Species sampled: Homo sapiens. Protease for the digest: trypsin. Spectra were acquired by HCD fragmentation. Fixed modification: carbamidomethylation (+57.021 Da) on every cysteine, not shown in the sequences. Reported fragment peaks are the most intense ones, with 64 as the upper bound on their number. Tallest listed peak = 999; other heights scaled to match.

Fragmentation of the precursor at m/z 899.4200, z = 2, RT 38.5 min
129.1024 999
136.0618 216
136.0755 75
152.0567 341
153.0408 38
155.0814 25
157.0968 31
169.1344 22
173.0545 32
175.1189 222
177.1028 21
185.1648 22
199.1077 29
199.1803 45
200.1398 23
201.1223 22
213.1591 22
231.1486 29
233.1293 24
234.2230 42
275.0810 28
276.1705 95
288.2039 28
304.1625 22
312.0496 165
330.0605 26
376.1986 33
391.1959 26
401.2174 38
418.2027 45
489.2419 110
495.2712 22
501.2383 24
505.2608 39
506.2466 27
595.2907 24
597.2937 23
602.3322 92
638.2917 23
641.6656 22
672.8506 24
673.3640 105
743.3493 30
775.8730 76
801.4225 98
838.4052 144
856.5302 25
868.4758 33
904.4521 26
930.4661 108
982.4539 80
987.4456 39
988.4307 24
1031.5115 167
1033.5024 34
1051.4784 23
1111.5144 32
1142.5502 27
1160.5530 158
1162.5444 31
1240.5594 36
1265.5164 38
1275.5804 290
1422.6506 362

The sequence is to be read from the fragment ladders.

The precursor at m/z 899.4200 with charge 2+ has a neutral mass of 1796.825 Da.

Beginning at water plus a proton (19.018), read the y ions from the C-terminus:
y1 175.1189: +156.1011 = R
y2 304.1625: +129.0436 = E
y3 418.2027: +114.0402 = N
y4 489.2419: +71.0392 = A
y5 602.3322: +113.0903 = L/I
y6 673.3640: +71.0318 = A
y7 801.4225: +128.0585 = Q
y8 930.4661: +129.0436 = E
y9 1031.5115: +101.0454 = T
y10 1160.5530: +129.0415 = E
y11 1275.5804: +115.0274 = D
y12 1422.6506: +147.0702 = F
Whole peptide (MH+) minus the last y ion: 375.18 = a gap of unknown composition

The b series goes from the N-terminus, and its starting value is a proton (1.007):
b ion 376.1986: +375.1913 = a gap of unknown composition
b ion 638.2917: +262.0931 = possibly D + F, or M + M

Together the steps give <gap 375.1913>FDETEQALANER, with each open stretch written as its mass. L = Leu or Ile.

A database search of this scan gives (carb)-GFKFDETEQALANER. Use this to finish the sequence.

(carb)-GFK weighs 375.191, for the gap of 375.1913.
Total: 1796.833 Da calculated, 1796.825 Da from the precursor.

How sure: very strong
Peak labels: 175.1189 -> y1 +R, 304.1625 -> y2 +E, 418.2027 -> y3 +N, 489.2419 -> y4 +A, 602.3322 -> y5 +L, 673.3640 -> y6 +A, 801.4225 -> y7 +Q, 401.2174 -> y7 2+, 930.4661 -> y8 +E, 1031.5115 -> y9 +T, 1160.5530 -> y10 +E, 1275.5804 -> y11 +D, 1422.6506 -> y12 +F, 775.8730 -> y13 2+ +K, 376.1986 -> b3 +(carb)-GFK, 638.2917 -> b5 +FD, 1142.5502 -> y10-H2O, 505.2608 -> b4-H2O, 391.1959 -> int KFD